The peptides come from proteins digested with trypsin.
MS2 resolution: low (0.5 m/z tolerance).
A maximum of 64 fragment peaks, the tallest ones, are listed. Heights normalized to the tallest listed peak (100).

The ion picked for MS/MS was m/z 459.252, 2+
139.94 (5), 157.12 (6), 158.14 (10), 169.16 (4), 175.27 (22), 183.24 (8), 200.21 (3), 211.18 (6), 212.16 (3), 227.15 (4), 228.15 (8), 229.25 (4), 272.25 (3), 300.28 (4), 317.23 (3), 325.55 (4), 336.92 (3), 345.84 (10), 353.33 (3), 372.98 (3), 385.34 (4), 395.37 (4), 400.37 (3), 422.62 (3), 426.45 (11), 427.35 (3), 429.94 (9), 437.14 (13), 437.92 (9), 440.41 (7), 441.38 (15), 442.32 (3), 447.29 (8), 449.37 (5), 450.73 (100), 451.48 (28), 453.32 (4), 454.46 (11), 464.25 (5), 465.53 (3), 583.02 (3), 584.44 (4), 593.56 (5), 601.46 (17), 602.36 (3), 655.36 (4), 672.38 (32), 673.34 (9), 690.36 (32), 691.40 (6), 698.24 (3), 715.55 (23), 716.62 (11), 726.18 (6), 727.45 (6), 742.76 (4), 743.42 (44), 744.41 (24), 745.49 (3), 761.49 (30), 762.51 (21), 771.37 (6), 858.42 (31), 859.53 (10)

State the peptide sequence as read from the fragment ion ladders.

Taking the precursor at m/z 459.252 with its charge of 2+, we get a neutral mass of 916.489 Da.

The y series is read from the C-terminus and starts from water plus a proton (19.018):
y1 175.27: +156.25 = R
y3 317.23: +141.96 = a gap consistent with A + A
y4 464.25: +147.02 = F
y6 690.36: +226.11 = a mass that would fit E + P, or L/I + L/I
y7 761.49: +71.13 = A
Delta (MH+ - last y): 156.01 = R

The b-ion series, read from the N-terminus, with a start of 1.007 (one proton):
b2 228.15: +227.14 = a mass that would fit A + R, or K/Q + V, or L/I + N
b4 454.46: +226.31 = a mass that would fit E + P, or L/I + L/I
b5 601.46: +147.00 = F
b6 672.38: +70.92 = A
b7 743.42: +71.04 = A
Whole peptide (MH+, less water) minus the last b ion: 156.07 = R

That gives RA<gap 226.31>FAAR; these steps do not settle the rest.

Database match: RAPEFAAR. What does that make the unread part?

The gap of 226.31 is PE, calculated 226.095.
The peptide's calculated mass is 916.488 Da.

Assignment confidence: very high
Ion assignments: 450.73: parent-H2O^2, 743.42: b7, 672.38: b6, 690.36: y6, 761.49: y7, 744.41: b7 isotope, 175.27: y1, 601.46: b5, 437.14: b4-NH3, 454.46: b4, 158.14: y1-NH3, 345.84: y6^2, 673.34: b6 isotope, 228.15: b2, 447.29: y4-NH3, 157.12: y1-H2O, 211.18: b2-NH3, 691.40: y6 isotope, 464.25: y4, 300.28: y3-NH3, 655.36: b6-NH3, 584.44: b5-NH3, 317.23: y3, 602.36: b5 isotope, 200.21: a2